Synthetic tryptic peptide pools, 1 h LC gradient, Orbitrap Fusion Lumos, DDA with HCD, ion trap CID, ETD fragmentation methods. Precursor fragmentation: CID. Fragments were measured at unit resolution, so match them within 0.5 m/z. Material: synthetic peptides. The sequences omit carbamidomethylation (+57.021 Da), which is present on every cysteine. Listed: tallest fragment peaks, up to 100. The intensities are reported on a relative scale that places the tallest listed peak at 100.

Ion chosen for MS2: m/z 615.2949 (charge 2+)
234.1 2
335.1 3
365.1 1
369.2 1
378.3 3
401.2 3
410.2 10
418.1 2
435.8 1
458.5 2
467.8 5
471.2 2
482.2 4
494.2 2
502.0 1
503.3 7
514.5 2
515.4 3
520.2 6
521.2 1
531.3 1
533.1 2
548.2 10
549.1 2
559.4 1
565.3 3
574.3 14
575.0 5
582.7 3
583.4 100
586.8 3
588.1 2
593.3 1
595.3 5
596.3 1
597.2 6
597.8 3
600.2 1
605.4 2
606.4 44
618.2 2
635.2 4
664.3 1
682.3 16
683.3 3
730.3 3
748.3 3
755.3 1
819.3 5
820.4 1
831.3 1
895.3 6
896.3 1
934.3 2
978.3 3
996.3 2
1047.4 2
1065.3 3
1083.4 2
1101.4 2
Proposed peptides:
1. (-17.03)-QIADHSLM(+15.99)TSK - very high, 99%
Modified residues: cyclisation to pyroglutamate on the N-terminus and oxidation on M8 | Formula: C51H84N14O19S | Theoretical neutral mass: 1228.5758 Da | Error: -0.4 ppm | Share of listed intensity explained: 45% | Bonds covered: 7 of 10 | Residues whose order the peaks leave open: Q1-I2, T9-K11
Peak assignments: y3+ (335.1) | y4+ (482.2) | y5+ (595.3) | y6+ (682.3) | y7+ (819.3) | y7++ (410.2) | y8+ (934.3) | y8++ (467.8) | y9++ (503.3) | b5+ (548.2) | b6+ (635.2) | b7+ (748.3) | b8+ (895.3) | y9-H2O++ (494.2) | b6-NH3+ (618.2) | b7-H2O+ (730.3) | b10-H2O+ (1065.3) | a5+ (520.2) | parent-H2O++ (606.4) | b5+ M+1 (549.1) | y5+ M+1 (596.3) | y6+ M+1 (683.3) | y7+ M+1 (820.4) | b8+ M+1 (896.3)